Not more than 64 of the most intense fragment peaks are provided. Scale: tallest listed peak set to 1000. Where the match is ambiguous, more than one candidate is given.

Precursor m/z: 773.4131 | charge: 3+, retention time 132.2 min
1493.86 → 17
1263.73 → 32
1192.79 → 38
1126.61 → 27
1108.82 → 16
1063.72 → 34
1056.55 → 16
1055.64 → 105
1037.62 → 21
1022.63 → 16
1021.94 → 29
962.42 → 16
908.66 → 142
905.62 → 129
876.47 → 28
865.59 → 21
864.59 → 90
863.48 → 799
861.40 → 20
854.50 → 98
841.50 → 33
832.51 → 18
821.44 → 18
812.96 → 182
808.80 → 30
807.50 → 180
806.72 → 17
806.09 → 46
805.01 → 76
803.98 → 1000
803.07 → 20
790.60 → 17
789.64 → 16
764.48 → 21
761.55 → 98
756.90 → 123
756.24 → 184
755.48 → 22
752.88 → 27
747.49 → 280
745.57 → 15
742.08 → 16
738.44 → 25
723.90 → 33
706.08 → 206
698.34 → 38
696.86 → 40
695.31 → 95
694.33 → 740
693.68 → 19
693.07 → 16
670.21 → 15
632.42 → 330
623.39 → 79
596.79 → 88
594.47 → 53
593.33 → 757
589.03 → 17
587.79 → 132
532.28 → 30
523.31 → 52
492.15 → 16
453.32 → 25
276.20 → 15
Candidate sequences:
  [TMT6plex]-YVSNLVGTEAFTITPGYTR - very strong
PTMs: a TMT 6/10/11-plex tag on the N-terminus
Chemical formula: C103[13C]4H165N24[15N]O32
Theoretical neutral mass: 2317.2157 Da
Matched intensity: 83%
Backbone bonds with an ion: 8 of 18
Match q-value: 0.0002
From protein: Narbonolide/10-deoxymethynolide synthase PikA1 (PAPYR_8948, A0ABQ8U9J5)
Assignments:
1493.86 → 17 n/a
1263.73 → 32 b10
1192.79 → 38 b9
1126.61 → 27 y10
1108.82 → 16 n/a
1063.72 → 34 n/a
1056.55 → 16 y9 isotope
1055.64 → 105 y9
1037.62 → 21 y9-18
1022.63 → 16 n/a
1021.94 → 29 n/a
962.42 → 16 n/a
908.66 → 142 y8
905.62 → 129 b6
876.47 → 28 n/a
865.59 → 21 n/a
864.59 → 90 n/a
863.48 → 799 b14^2
861.40 → 20 n/a
854.50 → 98 b14-18^2
841.50 → 33 n/a
832.51 → 18 n/a
821.44 → 18 n/a
812.96 → 182 b13^2
808.80 → 30 n/a
807.50 → 180 y7
806.72 → 17 n/a
806.09 → 46 n/a
805.01 → 76 n/a
803.98 → 1000 b13-18^2
803.07 → 20 n/a
790.60 → 17 n/a
789.64 → 16 n/a
764.48 → 21 n/a
761.55 → 98 n/a
756.90 → 123 y14^2 or b12^2
756.24 → 184 n/a
755.48 → 22 n/a
752.88 → 27 n/a
747.49 → 280 b12-18^2
745.57 → 15 n/a
742.08 → 16 n/a
738.44 → 25 n/a
723.90 → 33 n/a
706.08 → 206 b11^2
698.34 → 38 y13-18^2
696.86 → 40 b11-18^2
695.31 → 95 y6 isotope
694.33 → 740 y6
693.68 → 19 n/a
693.07 → 16 n/a
670.21 → 15 n/a
632.42 → 330 b10^2
623.39 → 79 b10-18^2
596.79 → 88 b9^2
594.47 → 53 y5 isotope
593.33 → 757 y5
589.03 → 17 n/a
587.79 → 132 b9-18^2
532.28 → 30 n/a
523.31 → 52 n/a
492.15 → 16 n/a
453.32 → 25 b6^2
276.20 → 15 y2

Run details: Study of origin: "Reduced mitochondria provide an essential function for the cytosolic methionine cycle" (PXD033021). In terms of species, the sample is from Paratrimastix pyriformis. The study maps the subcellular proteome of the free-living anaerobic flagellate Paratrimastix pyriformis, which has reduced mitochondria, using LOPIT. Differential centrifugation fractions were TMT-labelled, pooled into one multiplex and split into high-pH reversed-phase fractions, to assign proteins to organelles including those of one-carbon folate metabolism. Experimental condition: material: cells; tmt channels: differential centrifugation subcellular fractions (LOPIT). The protein sample was treated with trypsin for digestion. Note that the data were acquired on Orbitrap Fusion with CID fragmentation. Low-resolution MS/MS; allow 0.5 m/z on fragment masses.